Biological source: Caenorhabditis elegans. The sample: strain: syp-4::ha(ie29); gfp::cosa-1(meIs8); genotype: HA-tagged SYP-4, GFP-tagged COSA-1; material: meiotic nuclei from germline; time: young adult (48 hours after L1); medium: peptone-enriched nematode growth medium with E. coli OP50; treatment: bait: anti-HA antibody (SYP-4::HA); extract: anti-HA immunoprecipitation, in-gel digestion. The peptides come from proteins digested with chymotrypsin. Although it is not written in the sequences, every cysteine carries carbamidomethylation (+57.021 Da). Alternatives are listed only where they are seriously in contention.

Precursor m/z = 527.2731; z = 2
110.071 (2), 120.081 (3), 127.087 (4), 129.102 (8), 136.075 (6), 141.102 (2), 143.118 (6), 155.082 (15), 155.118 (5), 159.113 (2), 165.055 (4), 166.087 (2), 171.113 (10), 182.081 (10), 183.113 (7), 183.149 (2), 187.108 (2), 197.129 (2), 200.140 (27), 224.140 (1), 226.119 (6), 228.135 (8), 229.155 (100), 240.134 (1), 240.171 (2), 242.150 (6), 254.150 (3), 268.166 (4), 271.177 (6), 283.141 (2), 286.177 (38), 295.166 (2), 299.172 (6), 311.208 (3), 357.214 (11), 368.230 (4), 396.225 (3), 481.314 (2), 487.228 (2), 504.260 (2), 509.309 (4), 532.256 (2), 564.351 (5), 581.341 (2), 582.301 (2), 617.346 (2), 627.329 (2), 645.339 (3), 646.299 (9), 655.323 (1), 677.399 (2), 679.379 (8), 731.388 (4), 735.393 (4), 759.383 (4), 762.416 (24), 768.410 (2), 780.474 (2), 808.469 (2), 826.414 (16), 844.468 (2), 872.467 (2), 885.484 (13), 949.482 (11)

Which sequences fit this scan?
* NIM[+15.9949]DRILY [very high]

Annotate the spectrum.
m/z 136.075: Imm-Y
m/z 182.081: y1
m/z 200.140: a2
m/z 228.135: b2
m/z 295.166: y2
m/z 532.256: int IM[+15.9949]DR
m/z 564.351: y4
m/z 582.301: b5-CH4SO
m/z 646.299: b5
m/z 679.379: y5
m/z 731.388: a6
m/z 759.383: b6
m/z 762.416: y6-CH4SO
m/z 808.469: b7-CH4SO
m/z 826.414: y6
m/z 844.468: a7
m/z 872.467: b7

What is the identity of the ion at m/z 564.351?
You are looking at y4 at m/z 564.351, which corresponds to the last 4 residues (RILY), charge 1+.

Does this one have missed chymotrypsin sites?
Missed cleavage count: 1; located after L7.

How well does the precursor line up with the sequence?
Calc. m/z 527.2735, error -0.8 ppm.